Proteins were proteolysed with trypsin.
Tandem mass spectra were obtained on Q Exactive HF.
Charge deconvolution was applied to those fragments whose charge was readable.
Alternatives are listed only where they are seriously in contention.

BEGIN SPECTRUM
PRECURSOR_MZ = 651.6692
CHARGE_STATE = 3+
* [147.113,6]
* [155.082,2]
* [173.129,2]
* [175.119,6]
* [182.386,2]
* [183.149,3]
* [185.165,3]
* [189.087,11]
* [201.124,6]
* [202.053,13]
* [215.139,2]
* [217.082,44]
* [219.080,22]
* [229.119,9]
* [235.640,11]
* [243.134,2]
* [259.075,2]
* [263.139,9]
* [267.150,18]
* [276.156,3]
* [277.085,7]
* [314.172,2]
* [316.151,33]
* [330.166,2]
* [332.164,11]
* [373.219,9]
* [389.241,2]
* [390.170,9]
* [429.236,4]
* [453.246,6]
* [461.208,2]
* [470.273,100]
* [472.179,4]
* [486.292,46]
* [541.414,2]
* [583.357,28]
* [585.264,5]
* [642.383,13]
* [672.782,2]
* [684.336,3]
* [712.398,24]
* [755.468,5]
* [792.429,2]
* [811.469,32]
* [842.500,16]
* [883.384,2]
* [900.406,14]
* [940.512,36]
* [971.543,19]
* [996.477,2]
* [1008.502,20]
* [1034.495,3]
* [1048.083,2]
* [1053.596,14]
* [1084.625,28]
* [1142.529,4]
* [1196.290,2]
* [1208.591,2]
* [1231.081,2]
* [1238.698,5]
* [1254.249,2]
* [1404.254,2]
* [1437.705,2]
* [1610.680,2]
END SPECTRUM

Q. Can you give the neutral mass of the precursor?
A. Evaluating 3 × (m/z − 1.00728) gives 1951.986 Da.

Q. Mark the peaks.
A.
* 175.119 = y1 +R
* 373.219 = y3 +PT
* 470.273 = y4 +P
* 235.640 = y4²⁺
* 583.357 = y5 +I
* 712.398 = y6 +E
* 811.469 = y7 +V
* 940.512 = y8 +E
* 1053.596 = y9 +I
* 217.082 = b2 +SE
* 316.151 = b3 +V
* 429.236 = b4 +I
* 900.406 = b9
* 1142.529 = b11 +IE
* 453.246 = y4-NH3
* 883.384 = b9-NH3
* 189.087 = a2
* 201.124 = int(EV-CO)
* 215.139 = int(IE-CO)
* 229.119 = int(EV)
* 243.134 = int(IE)

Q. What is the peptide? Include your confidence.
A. SEVIGDGNQIEVEIPPTR
Posterior probability: 99%
Lower-ranked matches: n/a

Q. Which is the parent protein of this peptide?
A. Phenylalanine--tRNA ligase beta subunit (Farsb, Q9WUA2), residues 338 to 355.

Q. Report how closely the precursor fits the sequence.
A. The error is +0.4 ppm, given a calculated m/z of 651.6690.